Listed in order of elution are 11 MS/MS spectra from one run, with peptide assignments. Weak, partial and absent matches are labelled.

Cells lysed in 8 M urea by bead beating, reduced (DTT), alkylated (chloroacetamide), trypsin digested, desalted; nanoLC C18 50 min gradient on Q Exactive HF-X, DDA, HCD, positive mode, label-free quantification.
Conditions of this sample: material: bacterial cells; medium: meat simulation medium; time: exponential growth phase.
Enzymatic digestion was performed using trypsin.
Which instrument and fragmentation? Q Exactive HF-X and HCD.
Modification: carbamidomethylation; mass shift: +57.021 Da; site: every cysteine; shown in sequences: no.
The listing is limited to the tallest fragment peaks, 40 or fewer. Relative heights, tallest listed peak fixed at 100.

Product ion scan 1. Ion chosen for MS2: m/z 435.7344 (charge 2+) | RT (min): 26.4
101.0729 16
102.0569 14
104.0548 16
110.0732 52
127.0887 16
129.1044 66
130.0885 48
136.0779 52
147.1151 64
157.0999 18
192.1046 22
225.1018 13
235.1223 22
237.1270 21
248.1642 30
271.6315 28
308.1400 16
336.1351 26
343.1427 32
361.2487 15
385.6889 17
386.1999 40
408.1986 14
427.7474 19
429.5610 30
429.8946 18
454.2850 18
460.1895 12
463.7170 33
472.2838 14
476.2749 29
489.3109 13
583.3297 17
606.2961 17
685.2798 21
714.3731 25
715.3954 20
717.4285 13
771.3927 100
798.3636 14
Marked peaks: 102.0569: imm E; 104.0548: imm M; 110.0732: imm H; 129.1044: a2; 130.0885: y1-NH3; 147.1151: y1; 157.0999: b2; 386.1999: y7(2+); 454.2850: y4; 583.3297: y5; 714.3731: y6; 771.3927: y7
Assignment: VGMEHGLK (99%)
Elemental formula: C37H63N11O11S; Monoisotopic mass: 869.4429 Da; Backbone bonds with an ion: 5 of 7; Protein match: Small ribosomal subunit protein uS11 (rpsK, A0A1D2KGU2); Protein positions: 73-80; Measured neutral mass: 869.454 Da

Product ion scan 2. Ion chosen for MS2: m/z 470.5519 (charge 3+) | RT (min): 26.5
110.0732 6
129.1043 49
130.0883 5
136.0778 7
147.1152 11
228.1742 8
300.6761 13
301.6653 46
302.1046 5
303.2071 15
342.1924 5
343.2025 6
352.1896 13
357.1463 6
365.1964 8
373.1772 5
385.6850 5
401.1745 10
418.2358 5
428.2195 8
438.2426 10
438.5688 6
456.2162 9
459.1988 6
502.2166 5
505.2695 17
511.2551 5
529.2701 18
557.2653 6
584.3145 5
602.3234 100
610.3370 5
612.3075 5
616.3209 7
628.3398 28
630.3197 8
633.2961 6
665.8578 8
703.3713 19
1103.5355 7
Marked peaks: 110.0732: imm H; 130.0883: y1-NH3; 136.0778: imm Y; 147.1152: y1; 502.2166: b9(2+)
Assignment: NPAATM(ox)TYHEMK (40%); alternatively NPAATMTYHEM(ox)K (20%)
Measured neutral mass: 1408.634 Da

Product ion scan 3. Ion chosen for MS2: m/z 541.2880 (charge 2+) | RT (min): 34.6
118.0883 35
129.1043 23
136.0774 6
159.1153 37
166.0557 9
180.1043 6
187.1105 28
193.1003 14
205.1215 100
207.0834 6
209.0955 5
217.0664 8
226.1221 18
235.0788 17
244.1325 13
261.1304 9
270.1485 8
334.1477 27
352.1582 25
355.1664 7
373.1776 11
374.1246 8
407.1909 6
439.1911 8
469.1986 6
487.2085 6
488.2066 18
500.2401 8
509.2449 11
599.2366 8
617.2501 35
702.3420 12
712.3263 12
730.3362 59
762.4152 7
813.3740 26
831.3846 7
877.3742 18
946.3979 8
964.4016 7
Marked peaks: 136.0774: imm Y; 193.1003: a2
Assignment: GYVDNTVSVK (60%)
Measured neutral mass: 1080.561 Da

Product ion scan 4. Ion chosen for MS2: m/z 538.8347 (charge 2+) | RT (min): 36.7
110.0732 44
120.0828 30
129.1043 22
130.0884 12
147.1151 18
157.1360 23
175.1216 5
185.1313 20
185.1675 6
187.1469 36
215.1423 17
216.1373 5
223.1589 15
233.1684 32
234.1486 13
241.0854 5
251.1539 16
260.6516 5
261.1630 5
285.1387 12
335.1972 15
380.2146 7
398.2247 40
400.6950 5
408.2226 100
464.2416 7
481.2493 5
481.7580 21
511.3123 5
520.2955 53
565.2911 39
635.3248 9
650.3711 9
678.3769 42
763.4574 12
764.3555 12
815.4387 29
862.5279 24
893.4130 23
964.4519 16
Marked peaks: 129.1043: y1-H2O; 130.0884: y1-NH3; 147.1151: y1; 187.1469: a2; 215.1423: b2; 216.1373: y2-H2O; 234.1486: y2; 650.3711: y5; 763.4574: y6; 862.5279: y7
Assignment: TIVLYRPSK (98%)
Elemental formula: C50H85N13O13; Monoisotopic mass: 1075.6390 Da; Backbone bonds with an ion: 5 of 8; Protein match: 50S RNA-binding protein (yqeI, A0A1D2LFP2); Protein positions: 80-88; Measured neutral mass: 1075.655 Da
Probably mixed in: LFHITETSK (2+, m/z 538.30): 261.1630: b2; 335.1972: y3; 398.2247: b3; 464.2416: y4; 511.3123: b4; 565.2911: y5; 678.3769: y6; 815.4387: y7

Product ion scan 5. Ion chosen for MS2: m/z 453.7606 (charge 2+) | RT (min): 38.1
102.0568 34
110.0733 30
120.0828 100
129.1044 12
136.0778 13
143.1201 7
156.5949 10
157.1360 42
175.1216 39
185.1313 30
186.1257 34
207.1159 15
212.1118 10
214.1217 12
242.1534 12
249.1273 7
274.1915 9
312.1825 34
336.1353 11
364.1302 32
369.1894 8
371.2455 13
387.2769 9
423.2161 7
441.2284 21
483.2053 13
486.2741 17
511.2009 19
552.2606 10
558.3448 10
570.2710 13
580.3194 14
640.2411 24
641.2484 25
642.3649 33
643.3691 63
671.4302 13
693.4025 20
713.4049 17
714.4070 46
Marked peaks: 120.0828: imm F; 186.1257: a2; 214.1217: b2; 580.3194: y6; 693.4025: y7
Assignment: NVIAGSFAK (85%)
Elemental formula: C41H67N11O12; Monoisotopic mass: 905.4971 Da; Backbone bonds with an ion: 2 of 8; Protein match: Phosphoribosylaminoimidazole-succinocarboxamide synthase (purC, A0A1D2K8F7); Protein positions: 95-103; Measured neutral mass: 905.507 Da

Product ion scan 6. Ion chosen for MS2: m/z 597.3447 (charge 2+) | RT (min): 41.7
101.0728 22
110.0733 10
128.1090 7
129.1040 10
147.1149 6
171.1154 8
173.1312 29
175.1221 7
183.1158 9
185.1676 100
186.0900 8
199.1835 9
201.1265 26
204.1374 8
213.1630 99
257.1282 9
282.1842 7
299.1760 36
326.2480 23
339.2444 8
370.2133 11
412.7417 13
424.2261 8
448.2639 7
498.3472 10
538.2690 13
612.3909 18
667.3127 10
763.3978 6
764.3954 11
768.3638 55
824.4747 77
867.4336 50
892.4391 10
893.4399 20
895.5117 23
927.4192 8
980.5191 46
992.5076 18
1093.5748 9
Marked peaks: 101.0728: imm Q; 171.1154: b2; 175.1221: y1; 257.1282: internal GQA; 299.1760: b3; 370.2133: b4; 412.7417: y7(2+); 448.2639: y8(2+); 498.3472: y4; 612.3909: y5; 824.4747: y7; 895.5117: y8
Assignment: LGQAPDNPIIR (95%)
Elemental formula: C52H88N16O16; Monoisotopic mass: 1192.6564 Da; Backbone bonds with an ion: 6 of 10; Protein match: tRNA dimethylallyltransferase (miaA, A0A1D2LWA9); Protein positions: 114-124; Measured neutral mass: 1192.675 Da
Probably mixed in: VLIVTENGYGK (2+, m/z 596.84): 147.1149: y1; 204.1374: y2; 213.1630: b2; 326.2480: b3; 424.2261: y4; 538.2690: y5; 667.3127: y6; 768.3638: y7; 867.4336: y8; 980.5191: y9

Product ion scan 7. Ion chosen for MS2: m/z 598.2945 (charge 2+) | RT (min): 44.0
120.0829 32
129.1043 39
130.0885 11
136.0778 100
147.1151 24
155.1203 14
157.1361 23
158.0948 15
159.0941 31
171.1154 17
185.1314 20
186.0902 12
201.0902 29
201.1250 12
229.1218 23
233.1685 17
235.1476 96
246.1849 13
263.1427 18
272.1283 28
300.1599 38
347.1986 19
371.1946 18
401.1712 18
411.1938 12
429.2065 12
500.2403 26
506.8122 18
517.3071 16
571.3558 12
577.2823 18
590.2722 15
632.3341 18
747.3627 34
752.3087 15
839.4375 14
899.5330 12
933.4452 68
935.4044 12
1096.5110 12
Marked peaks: 129.1043: y1-H2O; 130.0885: y1-NH3; 136.0778: imm Y; 147.1151: y1; 157.1361: internal IA-CO; 159.0941: imm W; 171.1154: internal GI; 185.1314: internal IA; 201.0902: internal AE; 235.1476: a2; 263.1427: b2; 347.1986: y3; 401.1712: internal DDGI; 517.3071: y5; 632.3341: y6; 747.3627: y7; 933.4452: y8; 1096.5110: y9
Assignment: VYWDDGIAEK (99%)
Elemental formula: C55H78N12O18; Monoisotopic mass: 1194.5557 Da; Backbone bonds with an ion: 7 of 9; Measured neutral mass: 1194.574 Da

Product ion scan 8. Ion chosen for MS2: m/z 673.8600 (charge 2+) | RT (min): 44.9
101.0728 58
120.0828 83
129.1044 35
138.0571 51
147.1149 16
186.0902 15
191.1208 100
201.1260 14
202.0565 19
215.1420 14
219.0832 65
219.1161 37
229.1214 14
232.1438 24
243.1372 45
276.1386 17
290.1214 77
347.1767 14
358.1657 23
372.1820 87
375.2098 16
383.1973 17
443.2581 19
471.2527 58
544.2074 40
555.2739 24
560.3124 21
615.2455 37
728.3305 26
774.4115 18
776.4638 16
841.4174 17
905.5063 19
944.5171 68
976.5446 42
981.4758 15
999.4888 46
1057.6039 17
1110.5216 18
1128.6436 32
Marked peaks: 129.1044: y1-H2O; 147.1149: y1; 219.0832: b2; 290.1214: b3; 560.3124: y5; 774.4115: y7; 944.5171: y9; 1057.6039: y10; 1128.6436: y11
Assignment: AM(ox)AIGLVDGNEIK (90%)
Elemental formula: C57H99N15O20S; Monoisotopic mass: 1345.6912 Da; Backbone bonds with an ion: 6 of 12; Protein match: tRNA (Adenosine(37)-N6)-threonylcarbamoyltransferase complex dimerization subunit type 1 TsaB (tsaB, A0A1D2L2W7); Protein positions: 12-24; Measured neutral mass: 1345.705 Da

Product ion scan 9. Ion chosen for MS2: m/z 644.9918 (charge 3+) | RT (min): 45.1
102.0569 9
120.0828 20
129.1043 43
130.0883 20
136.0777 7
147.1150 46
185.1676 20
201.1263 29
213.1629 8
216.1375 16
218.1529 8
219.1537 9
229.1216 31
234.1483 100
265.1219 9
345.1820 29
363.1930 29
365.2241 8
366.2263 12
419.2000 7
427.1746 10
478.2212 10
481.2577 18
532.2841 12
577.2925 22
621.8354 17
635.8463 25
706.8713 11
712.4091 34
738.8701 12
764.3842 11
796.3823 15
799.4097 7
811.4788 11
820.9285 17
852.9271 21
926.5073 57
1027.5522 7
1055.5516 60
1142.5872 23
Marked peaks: 102.0569: imm E; 201.1263: a2; 229.1216: b2; 621.8354: y10(2+); 706.8713: y12-CH4SO(2+); 738.8701: y12(2+); 764.3842: y13-CH4SO(2+); 796.3823: y13(2+); 820.9285: y14-CH4SO(2+); 852.9271: y14(2+)
Assignment: VEIDSM(ox)PNELDEITRR (90%)
Elemental formula: C79H133N23O31S; Monoisotopic mass: 1931.9259 Da; Backbone bonds with an ion: 4 of 15; Protein match: Chaperone protein ClpB (clpB, A0A2X0QM83); Protein positions: 402-417; Measured neutral mass: 1931.954 Da

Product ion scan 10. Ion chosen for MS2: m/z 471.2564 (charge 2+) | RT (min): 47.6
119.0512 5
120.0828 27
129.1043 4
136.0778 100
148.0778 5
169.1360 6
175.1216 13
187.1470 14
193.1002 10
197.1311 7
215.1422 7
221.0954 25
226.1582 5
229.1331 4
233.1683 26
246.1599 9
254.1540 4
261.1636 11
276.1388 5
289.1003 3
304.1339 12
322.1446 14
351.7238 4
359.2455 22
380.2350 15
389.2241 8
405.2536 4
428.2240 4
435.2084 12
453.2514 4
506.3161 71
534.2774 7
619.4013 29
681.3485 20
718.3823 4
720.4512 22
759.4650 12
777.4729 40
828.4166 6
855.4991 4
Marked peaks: 120.0828: imm F; 129.1043: y1-H2O; 233.1683: a2; 261.1636: b2; 380.2350: a3; 435.2084: y3; 534.2774: y4; 681.3485: y5; 828.4166: y6
Assignment: LFFVCQK (98%)
Elemental formula: C45H68N10O10S; Monoisotopic mass: 940.4841 Da; Backbone bonds with an ion: 4 of 6; Protein match: Class I SAM-dependent methyltransferase (yqeM, A0A1D2LZ68); Protein positions: 238-244; Measured neutral mass: 940.498 Da
Probably mixed in: YGTLFIAR (2+, m/z 470.77): 175.1216: y1; 221.0954: b2; 246.1599: y2; 322.1446: b3; 359.2455: y3; 506.3161: y4; 619.4013: y5; 720.4512: y6; 777.4729: y7

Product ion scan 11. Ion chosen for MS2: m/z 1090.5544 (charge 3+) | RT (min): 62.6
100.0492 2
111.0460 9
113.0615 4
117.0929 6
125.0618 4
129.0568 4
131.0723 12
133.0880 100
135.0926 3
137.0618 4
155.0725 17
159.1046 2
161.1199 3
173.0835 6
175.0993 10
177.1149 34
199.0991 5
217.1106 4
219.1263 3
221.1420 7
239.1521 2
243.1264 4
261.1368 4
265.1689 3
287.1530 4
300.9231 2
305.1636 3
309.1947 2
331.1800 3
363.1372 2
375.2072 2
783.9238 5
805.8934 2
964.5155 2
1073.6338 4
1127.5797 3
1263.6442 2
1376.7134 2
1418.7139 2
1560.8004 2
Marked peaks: 363.1372: b3; 805.8934: b15(2+); 964.5155: y8; 1127.5797: y9
Assignment: M(ox)SQLTDQVHQGVAAQVAAYQYAELEDLFK (60%)
Measured neutral mass: 3268.641 Da